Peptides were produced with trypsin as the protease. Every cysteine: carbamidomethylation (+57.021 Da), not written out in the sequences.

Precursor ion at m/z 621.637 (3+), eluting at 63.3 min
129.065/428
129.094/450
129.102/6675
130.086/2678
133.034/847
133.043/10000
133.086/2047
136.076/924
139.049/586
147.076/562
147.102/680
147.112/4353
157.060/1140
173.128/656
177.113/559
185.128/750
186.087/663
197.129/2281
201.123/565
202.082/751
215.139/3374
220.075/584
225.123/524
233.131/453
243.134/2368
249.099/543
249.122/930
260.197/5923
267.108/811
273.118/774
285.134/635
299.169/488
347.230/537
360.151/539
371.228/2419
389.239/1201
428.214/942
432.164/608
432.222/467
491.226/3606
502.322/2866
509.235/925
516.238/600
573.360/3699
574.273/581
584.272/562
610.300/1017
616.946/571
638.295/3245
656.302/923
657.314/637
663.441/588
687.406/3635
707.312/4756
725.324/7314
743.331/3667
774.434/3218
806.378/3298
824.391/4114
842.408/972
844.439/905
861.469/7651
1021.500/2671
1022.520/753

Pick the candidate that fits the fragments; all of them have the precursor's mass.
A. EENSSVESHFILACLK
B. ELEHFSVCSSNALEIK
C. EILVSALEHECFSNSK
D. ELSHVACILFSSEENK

B, ELEHFSVCSSNALEIK. Compare the matched b and y ions: 2 for A, 14 for B, 2 for C and 2 for D.

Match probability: 0.99
Annotated peaks: 129.102 = y1-H2O; 130.086 = y1-NH3; 133.043 = immonium C(cam); 147.112 = y1; 185.128 = int AL; 186.087 = int NA; 202.082 = int SN; 215.139 = a2; 225.123 = b2-H2O; 243.134 = b2; 249.099 = int EH-H2O; 260.197 = y2; 267.108 = int EH; 273.118 = int SNA; 285.134 = int HF; 299.169 = int NAL; 360.151 = int SSNA; 371.228 = y3-H2O; 389.239 = y3; 428.214 = int NALE; 491.226 = b4-H2O; 502.322 = y4; 509.235 = b4; 573.360 = y5; 638.295 = b5-H2O; 656.302 = b5; 657.314 = b5 iso1; 687.406 = y6; 725.324 = b6-H2O; 743.331 = b6; 774.434 = y7; 824.391 = b7-H2O; 842.408 = b7; 844.439 = y8-NH3; 861.469 = y8; 1021.500 = y9; 1022.520 = y9 iso1